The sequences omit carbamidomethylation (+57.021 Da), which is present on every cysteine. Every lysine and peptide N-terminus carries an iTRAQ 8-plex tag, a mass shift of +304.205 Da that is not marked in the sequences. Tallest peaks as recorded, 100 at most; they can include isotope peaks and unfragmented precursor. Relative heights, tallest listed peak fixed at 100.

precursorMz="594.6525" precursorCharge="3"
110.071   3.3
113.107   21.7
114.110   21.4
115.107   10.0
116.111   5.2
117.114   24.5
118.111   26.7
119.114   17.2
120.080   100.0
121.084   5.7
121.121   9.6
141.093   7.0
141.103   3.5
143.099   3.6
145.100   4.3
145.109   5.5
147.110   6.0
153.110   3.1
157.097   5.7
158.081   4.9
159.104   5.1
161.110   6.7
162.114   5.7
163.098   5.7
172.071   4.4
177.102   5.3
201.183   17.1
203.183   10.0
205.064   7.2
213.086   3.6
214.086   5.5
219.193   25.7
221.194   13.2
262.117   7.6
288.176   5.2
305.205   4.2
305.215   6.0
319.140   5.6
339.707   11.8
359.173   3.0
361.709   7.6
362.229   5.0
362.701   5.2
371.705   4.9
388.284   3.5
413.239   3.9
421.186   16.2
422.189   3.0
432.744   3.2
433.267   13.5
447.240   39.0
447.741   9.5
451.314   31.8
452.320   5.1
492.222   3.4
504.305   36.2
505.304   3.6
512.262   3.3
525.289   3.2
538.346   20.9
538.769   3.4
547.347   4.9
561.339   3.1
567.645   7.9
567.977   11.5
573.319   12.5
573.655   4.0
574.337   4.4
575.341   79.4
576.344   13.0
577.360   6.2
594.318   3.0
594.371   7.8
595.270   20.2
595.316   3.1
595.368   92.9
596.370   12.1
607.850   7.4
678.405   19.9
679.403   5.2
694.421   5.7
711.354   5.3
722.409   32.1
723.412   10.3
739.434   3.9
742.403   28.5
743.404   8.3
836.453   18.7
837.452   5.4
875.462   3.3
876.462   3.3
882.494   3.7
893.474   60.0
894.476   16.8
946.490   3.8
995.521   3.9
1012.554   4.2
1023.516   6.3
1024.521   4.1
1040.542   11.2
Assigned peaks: b4 575.341, b7 893.474, b3 504.305, b5 722.409, y1 451.314, y4 742.403, reporter 118.111, reporter 117.114, reporter 113.107, reporter 114.110, y2 538.346, y4-CH4SO 678.405, b6 836.453, reporter 119.114, b7 13C 894.476, b2 433.267, b4 13C 576.344, precursor-CH4SO+++ 573.319, y4-CH4SO++ 339.707, b8 1040.542, b5 13C 723.412, reporter 115.107, reporter 121.121, y4 13C 743.404, FN internal 262.117, M[Oxidation]G internal 205.064, b8-NH3 1023.516, y3-H2O 577.360, cleaved tag 305.215, a5 694.421, FNG internal 319.140, b6 13C 837.452, y4-CH4SO 13C 679.403, reporter 116.111, y4-H2O++ 362.701, y1 13C 452.320, b1 362.229, a4 547.347, y4++ 371.705, NG internal 172.071, a8 1012.554, b8-NH3 13C 1024.521, precursor-CH4SO+++ 13C 573.655, y6 946.490, y6-CH4SO 882.494, b3 13C 505.304, b7-H2O 13C 876.462, b7-H2O 875.462
What it could be:
- GAAAFNGFM[Oxidation]GSK (prob. 99%)
Modifications: oxidation on M9 | Residues the ladder does not order: M9-G10

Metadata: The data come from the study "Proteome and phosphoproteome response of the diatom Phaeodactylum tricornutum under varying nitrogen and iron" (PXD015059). Species sampled: Phaeodactylum tricornutum. Experimental condition: material: cells; fraction: fraction 4. Instrument for these spectra: LTQ Orbitrap Velos.